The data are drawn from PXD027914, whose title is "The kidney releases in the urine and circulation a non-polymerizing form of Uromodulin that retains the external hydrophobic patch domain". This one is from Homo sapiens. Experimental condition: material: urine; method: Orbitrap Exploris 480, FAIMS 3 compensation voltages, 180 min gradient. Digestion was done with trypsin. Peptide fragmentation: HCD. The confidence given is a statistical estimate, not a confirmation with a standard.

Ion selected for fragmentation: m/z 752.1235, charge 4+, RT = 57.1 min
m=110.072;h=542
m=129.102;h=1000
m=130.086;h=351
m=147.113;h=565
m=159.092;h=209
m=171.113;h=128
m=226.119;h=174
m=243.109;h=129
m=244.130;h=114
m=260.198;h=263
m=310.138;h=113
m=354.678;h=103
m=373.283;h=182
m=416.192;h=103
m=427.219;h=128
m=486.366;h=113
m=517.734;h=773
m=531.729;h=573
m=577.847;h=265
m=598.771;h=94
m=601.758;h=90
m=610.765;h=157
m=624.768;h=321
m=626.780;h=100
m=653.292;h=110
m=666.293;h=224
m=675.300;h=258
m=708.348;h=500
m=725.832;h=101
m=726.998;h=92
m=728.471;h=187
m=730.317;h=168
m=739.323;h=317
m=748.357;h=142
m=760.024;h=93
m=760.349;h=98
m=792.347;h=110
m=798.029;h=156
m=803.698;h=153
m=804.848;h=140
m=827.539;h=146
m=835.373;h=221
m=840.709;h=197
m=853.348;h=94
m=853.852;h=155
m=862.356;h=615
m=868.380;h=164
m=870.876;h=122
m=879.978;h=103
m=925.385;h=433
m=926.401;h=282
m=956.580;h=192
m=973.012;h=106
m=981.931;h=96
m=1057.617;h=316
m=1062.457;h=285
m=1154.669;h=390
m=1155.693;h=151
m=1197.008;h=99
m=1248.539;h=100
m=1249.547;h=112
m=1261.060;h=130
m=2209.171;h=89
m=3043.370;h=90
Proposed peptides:
1. RGHIEDC(cam)GHWTQMDKPTEVNQILIK - confident, 99%
Modified residues: carbamidomethylation on C7
Formula: C129H205N39O40S2
Calculated monoisotopic mass: 3004.4647 Da
Precursor mass error: +0.0 ppm
Intensity explained: 75%
Cleavages seen: 19 of 24
Protein: Bifunctional epoxide hydrolase 2 (EPHX2, P34913)
Position in protein: 516-540
Organism: Homo sapiens
Ions assigned: immonium H (110.072) | y1-H2O (129.102) | y1-NH3 (130.086) | y1 (147.113) | immonium W (159.092) | internal NQ (243.109) | internal DK (244.130) | y2 (260.198) | b6 2+ (354.678) | y3 (373.283) | internal WTQ (416.192) | internal PTEV (427.219) | y4 (486.366) | b9 2+ (531.729) | y10 2+ (577.847) | b10 2+ (624.768) | b11-H2O 2+ (666.293) | b11 2+ (675.300) | b6 (708.348) | b18 3+ (726.998) | y6 (728.471) | b12-H2O 2+ (730.317) | b12 2+ (739.323) | b19 3+ (760.024) | b20 3+ (798.029) | b13 2+ (804.848) | y7 (827.539) | b21 3+ (840.709) | b14-H2O 2+ (853.348) | b14-NH3 2+ (853.852) | b14 2+ (862.356) | b7 (868.380) | b8 (925.385) | b15 2+ (926.401) | y8 (956.580) | y9 (1057.617) | b9 (1062.457) | y10 (1154.669) | b10 (1248.539) | b10 iso1 (1249.547)